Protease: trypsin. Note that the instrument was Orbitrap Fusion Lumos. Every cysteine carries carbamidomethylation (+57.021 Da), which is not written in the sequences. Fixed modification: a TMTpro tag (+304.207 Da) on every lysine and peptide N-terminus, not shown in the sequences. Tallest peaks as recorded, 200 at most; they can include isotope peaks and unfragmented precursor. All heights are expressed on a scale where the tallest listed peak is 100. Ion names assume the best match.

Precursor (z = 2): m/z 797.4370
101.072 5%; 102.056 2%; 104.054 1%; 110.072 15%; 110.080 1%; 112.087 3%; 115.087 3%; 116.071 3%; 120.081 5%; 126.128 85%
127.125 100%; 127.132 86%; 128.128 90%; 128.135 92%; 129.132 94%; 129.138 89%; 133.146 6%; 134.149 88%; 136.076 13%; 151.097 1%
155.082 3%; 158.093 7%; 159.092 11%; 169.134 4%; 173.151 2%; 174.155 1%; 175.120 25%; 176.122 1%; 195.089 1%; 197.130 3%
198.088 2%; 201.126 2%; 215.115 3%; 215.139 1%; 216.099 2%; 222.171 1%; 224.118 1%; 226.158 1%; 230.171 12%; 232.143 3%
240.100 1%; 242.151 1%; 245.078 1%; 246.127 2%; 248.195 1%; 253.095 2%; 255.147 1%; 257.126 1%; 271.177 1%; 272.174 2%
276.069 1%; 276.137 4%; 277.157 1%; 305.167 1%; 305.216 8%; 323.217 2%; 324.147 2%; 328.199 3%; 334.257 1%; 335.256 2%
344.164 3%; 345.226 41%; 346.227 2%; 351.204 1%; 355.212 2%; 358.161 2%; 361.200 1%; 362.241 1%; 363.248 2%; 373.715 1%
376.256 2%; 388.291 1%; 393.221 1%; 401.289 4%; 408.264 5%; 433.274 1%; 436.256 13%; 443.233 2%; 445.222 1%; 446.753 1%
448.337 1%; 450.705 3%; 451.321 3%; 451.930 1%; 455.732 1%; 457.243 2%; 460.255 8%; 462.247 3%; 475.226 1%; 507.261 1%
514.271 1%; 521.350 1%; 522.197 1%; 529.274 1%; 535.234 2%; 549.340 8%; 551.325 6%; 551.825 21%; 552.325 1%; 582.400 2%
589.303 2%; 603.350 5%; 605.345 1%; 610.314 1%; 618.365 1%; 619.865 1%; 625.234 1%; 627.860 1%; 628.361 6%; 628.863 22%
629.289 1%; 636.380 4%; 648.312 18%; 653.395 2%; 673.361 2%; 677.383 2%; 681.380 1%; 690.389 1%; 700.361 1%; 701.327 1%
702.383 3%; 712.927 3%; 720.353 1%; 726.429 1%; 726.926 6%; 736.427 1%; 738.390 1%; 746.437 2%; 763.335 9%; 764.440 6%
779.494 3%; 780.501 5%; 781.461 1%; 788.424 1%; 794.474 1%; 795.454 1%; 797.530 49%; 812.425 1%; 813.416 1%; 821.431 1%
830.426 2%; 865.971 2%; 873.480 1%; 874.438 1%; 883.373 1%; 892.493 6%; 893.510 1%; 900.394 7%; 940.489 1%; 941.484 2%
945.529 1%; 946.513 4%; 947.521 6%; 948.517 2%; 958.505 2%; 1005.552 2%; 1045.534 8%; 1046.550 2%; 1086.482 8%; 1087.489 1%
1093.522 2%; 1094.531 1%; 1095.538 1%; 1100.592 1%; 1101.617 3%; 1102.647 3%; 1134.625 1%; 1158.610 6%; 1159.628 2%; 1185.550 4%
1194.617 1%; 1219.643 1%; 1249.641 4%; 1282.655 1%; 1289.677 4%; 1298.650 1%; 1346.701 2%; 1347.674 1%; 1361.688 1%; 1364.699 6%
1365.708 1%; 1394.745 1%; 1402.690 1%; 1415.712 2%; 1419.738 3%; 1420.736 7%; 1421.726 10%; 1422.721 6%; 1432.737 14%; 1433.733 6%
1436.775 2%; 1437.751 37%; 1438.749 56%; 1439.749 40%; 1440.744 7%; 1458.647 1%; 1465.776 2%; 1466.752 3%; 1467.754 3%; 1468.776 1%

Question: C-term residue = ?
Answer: It is arginine (R).

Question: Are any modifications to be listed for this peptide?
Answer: The answer is no.

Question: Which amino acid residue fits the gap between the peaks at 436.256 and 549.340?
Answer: Taking the difference yields 113.084, in agreement with leucine or isoleucine (L/I), residue mass 113.084.

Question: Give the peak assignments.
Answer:
m/z 175.120: y1
m/z 232.143: y2
m/z 345.226: y3
m/z 460.255: y4
m/z 589.303: y5
m/z 702.383: y6
m/z 830.426: y7
m/z 958.505: y8
m/z 1045.534: y9
m/z 1158.610: y10
m/z 436.256: b1
m/z 549.340: b2
m/z 636.380: b3
m/z 764.440: b4
m/z 892.493: b5
m/z 1134.625: b7
m/z 1249.641: b8
m/z 1419.738: b10
m/z 158.093: y1-NH3
m/z 215.115: y2-NH3
m/z 328.199: y3-NH3
m/z 443.233: y4-NH3
m/z 812.425: y7-H2O
m/z 813.416: y7-NH3
m/z 940.489: y8-H2O
m/z 941.484: y8-NH3
m/z 514.271: y9-H2O++
m/z 618.365: b3-H2O
m/z 746.437: b4-H2O
m/z 408.264: a1
m/z 521.350: a2
m/z 788.424: precursor-H2O++
m/z 358.161: internal LED
m/z 457.243: internal ISQQ
m/z 101.072: Imm-Q
m/z 102.056: Imm-E
m/z 104.054: Imm-M
m/z 112.087: Imm-R-NH3
m/z 305.216: tag ion
m/z 126.128: tag reporter
m/z 127.125: tag reporter
m/z 127.132: tag reporter
m/z 128.128: tag reporter
m/z 128.135: tag reporter
m/z 129.132: tag reporter
m/z 129.138: tag reporter
m/z 133.146: tag reporter
m/z 134.149: tag reporter
m/z 176.122: y1 iso1
m/z 346.227: y3 iso1

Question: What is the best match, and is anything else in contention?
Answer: {"MISQQLEDLGR": 0.99}
Probably mixed in: KYSDPGPVYDCLVWHDGETWR (4+), giving y2 361.200, y3 462.247, y5 648.312, y8 1086.482, b4 1102.647, y9 1185.550